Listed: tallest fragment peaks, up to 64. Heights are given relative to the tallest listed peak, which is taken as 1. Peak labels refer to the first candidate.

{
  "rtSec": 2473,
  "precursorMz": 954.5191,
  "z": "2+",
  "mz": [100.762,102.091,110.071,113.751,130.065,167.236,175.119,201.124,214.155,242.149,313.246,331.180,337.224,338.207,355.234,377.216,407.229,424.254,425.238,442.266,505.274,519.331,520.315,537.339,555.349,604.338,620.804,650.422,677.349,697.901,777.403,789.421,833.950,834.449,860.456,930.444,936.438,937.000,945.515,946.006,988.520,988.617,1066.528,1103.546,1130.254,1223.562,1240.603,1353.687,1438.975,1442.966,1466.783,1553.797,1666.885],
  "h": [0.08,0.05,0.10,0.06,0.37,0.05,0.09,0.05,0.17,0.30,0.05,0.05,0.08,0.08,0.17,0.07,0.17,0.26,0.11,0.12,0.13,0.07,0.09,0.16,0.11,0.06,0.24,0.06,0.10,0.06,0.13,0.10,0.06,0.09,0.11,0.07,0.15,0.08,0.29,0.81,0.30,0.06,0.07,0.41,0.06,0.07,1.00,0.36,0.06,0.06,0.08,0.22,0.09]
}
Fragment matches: y1 +R at 175.119; y3 +TT at 377.216; y4 +Q at 505.274; y5 +V at 604.338; y7 +NA at 789.421; y8 +A at 860.456; y9 +Q at 988.520; y10 +D at 1103.546; y11 +H at 1240.603; y11^2 at 620.804; y12 +I at 1353.687; y12^2 at 677.349; y13 +L at 1466.783; y14 +S at 1553.797; y14^2 at 777.403; y15 +I at 1666.885; y15^2 at 833.950; b2 +QL at 242.149; b3 +I at 355.234; b4 +S at 442.266; b5 +L at 555.349; y11-NH3 at 1223.562; b3-H2O at 337.224; b3-NH3 at 338.207; b4-H2O at 424.254; b4-NH3 at 425.238; b5-H2O at 537.339; b6-H2O at 650.422; a2 at 214.155; parent-H2O^2 at 945.515; parent-NH3^2 at 946.006; int. IS at 201.124; imm H at 110.071; y15^2+i at 834.449
Putative IDs:
1. QLISLIHDQANAVQTTR [firm, 99%]
Monoisotopic mass: 1907.0225 Da; Share of listed intensity explained: 79%; Backbone bonds with an ion: 13 of 16; From protein: ESX-1 secretion-associated protein EspA (espA, P9WJE1); Taxon: Mycobacterium tuberculosis

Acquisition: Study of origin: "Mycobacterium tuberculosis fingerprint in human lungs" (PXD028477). Species in the dataset: Homo sapiens and Mycobacterium tuberculosis H37Rv. Sample details: material: exhaled breath condensate; extract: total protein, trypsin digest. Enzyme used for proteolysis: trypsin. Measurements were performed with Q Exactive HF-X as the instrument.